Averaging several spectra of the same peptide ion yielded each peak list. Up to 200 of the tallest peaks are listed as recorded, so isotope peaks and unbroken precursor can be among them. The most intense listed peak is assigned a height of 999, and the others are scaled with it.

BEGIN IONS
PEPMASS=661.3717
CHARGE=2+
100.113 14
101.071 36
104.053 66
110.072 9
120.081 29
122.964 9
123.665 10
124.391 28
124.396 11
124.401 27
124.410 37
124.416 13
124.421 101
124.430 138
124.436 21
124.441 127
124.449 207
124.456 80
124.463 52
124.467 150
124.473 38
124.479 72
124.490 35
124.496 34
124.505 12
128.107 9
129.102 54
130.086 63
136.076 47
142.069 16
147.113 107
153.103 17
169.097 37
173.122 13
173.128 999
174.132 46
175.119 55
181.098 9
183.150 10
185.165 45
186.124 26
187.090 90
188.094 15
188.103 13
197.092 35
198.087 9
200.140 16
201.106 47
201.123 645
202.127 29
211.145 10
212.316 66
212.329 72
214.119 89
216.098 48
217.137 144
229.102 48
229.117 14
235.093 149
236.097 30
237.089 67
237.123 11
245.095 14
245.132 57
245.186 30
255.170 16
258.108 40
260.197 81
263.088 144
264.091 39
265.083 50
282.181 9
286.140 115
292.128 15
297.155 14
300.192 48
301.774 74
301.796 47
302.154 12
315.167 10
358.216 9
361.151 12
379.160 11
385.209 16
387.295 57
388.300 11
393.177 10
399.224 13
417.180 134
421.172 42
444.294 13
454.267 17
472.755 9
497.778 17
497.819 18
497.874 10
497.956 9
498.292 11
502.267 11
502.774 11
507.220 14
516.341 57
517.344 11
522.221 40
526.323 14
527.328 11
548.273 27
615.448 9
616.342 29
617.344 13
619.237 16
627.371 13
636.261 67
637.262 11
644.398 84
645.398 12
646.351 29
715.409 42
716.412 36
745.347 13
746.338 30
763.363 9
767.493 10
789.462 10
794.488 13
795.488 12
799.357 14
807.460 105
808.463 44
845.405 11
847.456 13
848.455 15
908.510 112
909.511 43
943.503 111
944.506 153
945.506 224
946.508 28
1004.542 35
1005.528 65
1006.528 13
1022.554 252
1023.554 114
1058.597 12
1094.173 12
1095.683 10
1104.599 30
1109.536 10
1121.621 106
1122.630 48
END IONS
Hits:
#1 SLVNTYQEI(me)LK [firm]
Modifications: methylation on I9
Calculated mass: 1320.7289 Da
Intensity explained: 48%
Bonds covered: 9 of 10
Protein: Cytosol non-specific dipeptidase (pepD, P15288)
Location: 278-288
Fragment annotation: a2 (173.128), b2 (201.123), y8 (1022.554), y8+i (1023.554), y7 (908.510), y1 (147.113), y9 (1121.621), y6 (807.460), int. VN (214.119), y5 (644.398), y2 (260.197), y8-NH3 (1005.528), y1-NH3 (130.086), y4 (516.341), y3 (387.295), y1-H2O (129.102), int. NT (216.098), y9+i (1122.630), b3 (300.192), Y immonium (136.076), a2+i (174.132), y6+i (808.463), y7+i (909.511), int. YQE (421.172), int. QE (258.108), int. TYQE (522.221), Q immonium (101.071), y8-H2O (1004.542), y9-NH3 (1104.599), b2+i (202.127), int. YQEI(me) (548.273), int. VN-CO (186.124), int. QEI(me) (385.209), int. YQ (292.128), int. VNT-H2O (297.155), int. NTYQ (507.220), int. NT-CO (188.103), y8-NH3+i (1006.528), y5-NH3 (627.371), y5+i (645.398), int. NTY-H2O (361.151), y8-H2O^2 (502.774), y3+i (388.300), int. NTY (379.160), int. QEI(me)L (498.292), y4+i (517.344), int. TYQ (393.177), int. VNT (315.167), b3-H2O (282.181), int. NT-H2O (198.087)

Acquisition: The sample under study is from Escherichia coli. Fragmentation by HCD.